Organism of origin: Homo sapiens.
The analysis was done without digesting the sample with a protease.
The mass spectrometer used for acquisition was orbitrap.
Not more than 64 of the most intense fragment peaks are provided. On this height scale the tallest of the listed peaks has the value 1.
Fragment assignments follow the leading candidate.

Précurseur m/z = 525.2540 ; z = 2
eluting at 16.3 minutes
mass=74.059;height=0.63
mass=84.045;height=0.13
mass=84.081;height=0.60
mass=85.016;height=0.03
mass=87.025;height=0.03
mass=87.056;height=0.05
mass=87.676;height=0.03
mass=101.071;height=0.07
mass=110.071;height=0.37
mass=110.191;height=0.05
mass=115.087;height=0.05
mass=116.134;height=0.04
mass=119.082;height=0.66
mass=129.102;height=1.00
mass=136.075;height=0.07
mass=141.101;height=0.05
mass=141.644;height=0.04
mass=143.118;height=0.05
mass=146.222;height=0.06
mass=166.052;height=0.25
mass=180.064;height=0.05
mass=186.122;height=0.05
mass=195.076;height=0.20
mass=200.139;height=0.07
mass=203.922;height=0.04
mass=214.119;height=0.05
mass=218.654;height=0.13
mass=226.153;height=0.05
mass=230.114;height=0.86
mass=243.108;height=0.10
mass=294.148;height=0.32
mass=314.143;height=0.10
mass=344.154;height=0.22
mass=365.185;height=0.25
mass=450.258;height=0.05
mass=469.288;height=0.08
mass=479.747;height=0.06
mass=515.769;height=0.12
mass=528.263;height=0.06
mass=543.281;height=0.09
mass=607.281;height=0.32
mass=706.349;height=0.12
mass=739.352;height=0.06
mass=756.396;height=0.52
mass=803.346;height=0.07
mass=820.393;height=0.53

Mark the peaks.
ion	m/z
y1 +M[+15.9949]	166.052
y2 +K	294.148
y3 +A	365.185
y5 +NQ	607.281
y6 +V	706.349
y7 +N	820.393
b2 +TQ	230.114
b3 +N	344.154
y5-CH4SO	543.281
y7-CH4SO	756.396
a1	74.059
int(NQA)	314.143
Imm-Q-NH3	84.045
Imm-K-NH3	84.081
Imm-N	87.056
Imm-Q	101.071

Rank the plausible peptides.
  TQNVNQAKM[+15.9949] (confidence 99%)

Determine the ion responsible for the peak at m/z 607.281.
For m/z 607.281, the assignment is y5: the last 5 residues (NQAKM), charge 1+.

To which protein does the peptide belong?
Melanoma-associated antigen D1 (MAGED1, Q9Y5V3), residues 197 to 205.